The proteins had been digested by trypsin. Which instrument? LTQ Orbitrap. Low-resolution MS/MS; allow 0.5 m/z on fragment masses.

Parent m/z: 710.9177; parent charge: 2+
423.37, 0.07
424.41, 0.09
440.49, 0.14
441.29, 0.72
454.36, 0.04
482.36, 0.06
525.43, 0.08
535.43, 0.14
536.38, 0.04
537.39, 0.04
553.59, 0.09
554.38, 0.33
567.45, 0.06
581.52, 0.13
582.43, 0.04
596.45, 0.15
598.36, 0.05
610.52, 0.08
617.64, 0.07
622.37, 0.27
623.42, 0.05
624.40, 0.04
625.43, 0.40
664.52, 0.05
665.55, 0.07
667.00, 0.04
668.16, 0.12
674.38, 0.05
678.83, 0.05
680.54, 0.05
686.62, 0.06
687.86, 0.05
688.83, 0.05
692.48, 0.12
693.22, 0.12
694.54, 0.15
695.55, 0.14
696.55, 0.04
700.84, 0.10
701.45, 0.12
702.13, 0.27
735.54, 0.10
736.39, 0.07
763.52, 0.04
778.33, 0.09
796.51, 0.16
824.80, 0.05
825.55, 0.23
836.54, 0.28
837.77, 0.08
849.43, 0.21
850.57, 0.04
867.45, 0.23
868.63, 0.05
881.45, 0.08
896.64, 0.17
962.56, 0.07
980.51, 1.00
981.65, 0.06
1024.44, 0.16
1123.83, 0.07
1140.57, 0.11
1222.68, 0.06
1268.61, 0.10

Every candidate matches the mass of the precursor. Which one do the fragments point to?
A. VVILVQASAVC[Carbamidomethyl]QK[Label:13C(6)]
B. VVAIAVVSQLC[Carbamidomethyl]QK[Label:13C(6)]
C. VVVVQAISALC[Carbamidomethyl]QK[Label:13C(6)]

Select C (VVVVQAISALC[Carbamidomethyl]QK[Label:13C(6)]). Matched b and y ions: 6 for A, 10 for B and 15 for C.

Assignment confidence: almost certain
Fragment matches: 980.51 = b10; 441.29 = y3; 625.43 = y5; 554.38 = y4; 702.13 = prec-H2O^2; 825.55 = y7; 867.45 = b9; 849.43 = b9-H2O; 896.64 = y8; 796.51 = b8; 1024.44 = y9; 596.45 = b6; 692.48 = b7-NH3; 1140.57 = b11; 1268.61 = b12; 525.43 = b5; 962.56 = b10-H2O; 423.37 = y3-H2O; 1222.68 = y11; 981.65 = b10 iso1; 868.63 = b9 iso1; 537.39 = y4-NH3